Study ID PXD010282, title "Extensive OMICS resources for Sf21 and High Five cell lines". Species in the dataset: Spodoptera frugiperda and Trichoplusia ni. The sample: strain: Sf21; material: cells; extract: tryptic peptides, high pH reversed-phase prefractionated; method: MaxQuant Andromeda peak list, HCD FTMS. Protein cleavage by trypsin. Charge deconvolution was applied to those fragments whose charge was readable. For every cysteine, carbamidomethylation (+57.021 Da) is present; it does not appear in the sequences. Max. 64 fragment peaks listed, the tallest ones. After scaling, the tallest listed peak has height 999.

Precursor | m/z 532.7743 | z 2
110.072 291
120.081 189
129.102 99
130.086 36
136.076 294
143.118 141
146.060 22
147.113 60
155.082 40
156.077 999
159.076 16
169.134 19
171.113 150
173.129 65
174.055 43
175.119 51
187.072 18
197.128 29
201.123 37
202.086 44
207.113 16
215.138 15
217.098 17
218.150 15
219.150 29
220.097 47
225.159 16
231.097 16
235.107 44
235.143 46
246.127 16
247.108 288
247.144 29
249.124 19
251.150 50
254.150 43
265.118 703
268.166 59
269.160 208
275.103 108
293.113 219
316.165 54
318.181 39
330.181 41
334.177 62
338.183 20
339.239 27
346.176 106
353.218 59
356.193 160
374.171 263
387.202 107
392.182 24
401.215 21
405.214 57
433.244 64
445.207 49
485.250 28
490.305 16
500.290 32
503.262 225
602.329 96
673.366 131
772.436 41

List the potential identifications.
1. EYVAVFSLH - near certain, 99%

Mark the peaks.
y1 156.077 | y2 269.160 | y3 356.193 | y4 503.262 | y5 602.329 | y6 673.366 | y7 772.436 | b2 293.113 | b3 392.182 | y2-H2O 251.150 | y3-H2O 338.183 | y4-H2O 485.250 | b2-H2O 275.103 | b3-H2O 374.171 | b4-H2O 445.207 | a2 265.118 | internal VA-CO 143.118 | internal VA 171.113 | internal SL-CO 173.129 | internal SL 201.123 | internal FS-CO 207.113 | internal FS-H2O 217.098 | internal VF-CO 219.150 | internal FS 235.107 | internal VF 247.144 | internal AVF 318.181 | internal YVA 334.177 | internal AVFS 405.214 | internal YVAV 433.244 | immonium H 110.072 | immonium F 120.081 | immonium Y 136.076

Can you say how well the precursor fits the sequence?
Since the calculated m/z is 532.7742, the error works out to +0.2 ppm.

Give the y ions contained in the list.
y1, y2, y3, y4, y5, y6 and y7.

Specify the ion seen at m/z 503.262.
The signal at m/z 503.262 corresponds to y4, namely the last 4 residues (FSLH), charge 1+.